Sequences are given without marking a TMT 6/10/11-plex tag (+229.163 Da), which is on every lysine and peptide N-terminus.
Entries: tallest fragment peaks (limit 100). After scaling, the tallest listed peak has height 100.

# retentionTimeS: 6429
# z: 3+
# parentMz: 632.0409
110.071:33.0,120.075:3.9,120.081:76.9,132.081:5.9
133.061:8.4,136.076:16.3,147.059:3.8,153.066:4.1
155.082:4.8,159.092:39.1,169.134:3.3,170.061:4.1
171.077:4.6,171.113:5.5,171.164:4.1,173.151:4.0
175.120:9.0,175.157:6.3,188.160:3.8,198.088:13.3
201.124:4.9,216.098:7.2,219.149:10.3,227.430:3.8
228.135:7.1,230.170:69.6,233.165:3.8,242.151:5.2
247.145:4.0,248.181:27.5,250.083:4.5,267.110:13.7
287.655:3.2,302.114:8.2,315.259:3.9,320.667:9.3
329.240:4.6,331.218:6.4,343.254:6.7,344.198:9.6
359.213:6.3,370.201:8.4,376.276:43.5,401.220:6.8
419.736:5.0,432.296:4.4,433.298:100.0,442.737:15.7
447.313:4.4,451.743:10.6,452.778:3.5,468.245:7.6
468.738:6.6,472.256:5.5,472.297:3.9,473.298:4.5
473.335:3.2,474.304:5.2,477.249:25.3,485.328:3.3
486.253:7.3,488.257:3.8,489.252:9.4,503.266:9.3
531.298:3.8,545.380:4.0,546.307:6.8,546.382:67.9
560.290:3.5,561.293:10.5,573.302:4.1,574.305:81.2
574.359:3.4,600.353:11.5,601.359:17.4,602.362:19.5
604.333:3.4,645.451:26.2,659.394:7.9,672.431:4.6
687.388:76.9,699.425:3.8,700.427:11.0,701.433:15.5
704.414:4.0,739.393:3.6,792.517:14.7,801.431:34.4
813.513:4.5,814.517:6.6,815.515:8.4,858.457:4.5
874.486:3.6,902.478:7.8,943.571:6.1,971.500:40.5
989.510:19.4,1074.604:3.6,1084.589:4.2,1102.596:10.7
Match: ESGAINTSLFVLGK (0.99)
Chemical formula: C80[13C]8H146N18[15N]2O25; Precursor mass error: +1.7 ppm; Matched intensity: 58%; Bonds covered: 12 of 13; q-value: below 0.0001; Protein match: Kinesin-like protein KIF22 (KIF22, Q14807); Species: Homo sapiens; Neutral mass: 1893.101 Da; Order not fixed by the main ion series: S2-G3
Annotation: 120.08 imm. F; 171.11 LG internal; 198.09 NT-H2O internal; 201.12 SL internal; 216.10 NT internal; 219.15 FV-CO internal; 228.14 IN internal; 230.17 cleaved tag; 242.15 GAI internal; 247.15 FV internal; 331.22 a1+; 359.21 b1+; 376.28 y1+; 433.30 y2+; 503.27 b3+; 546.31 a4+; 546.38 y3+; 574.31 b4+; 645.45 y4+; 659.39 a5+; 687.39 b5+; 792.52 y5+; 801.43 b6+; 874.49 a7+; 902.48 b7+; 971.50 b8-H2O+; 989.51 b8+; 1074.60 a9+; 1084.59 b9-H2O+; 1102.60 b9+

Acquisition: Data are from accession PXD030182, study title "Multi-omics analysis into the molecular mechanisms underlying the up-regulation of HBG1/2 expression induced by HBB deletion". The material is from Homo sapiens. Recorded for this sample: strain: HUDEP2; material: cells; mixed conditions: wild type and HBB knockout. Protease for the digest: trypsin. Spectra from LTQ Orbitrap, fragmentation method HCD.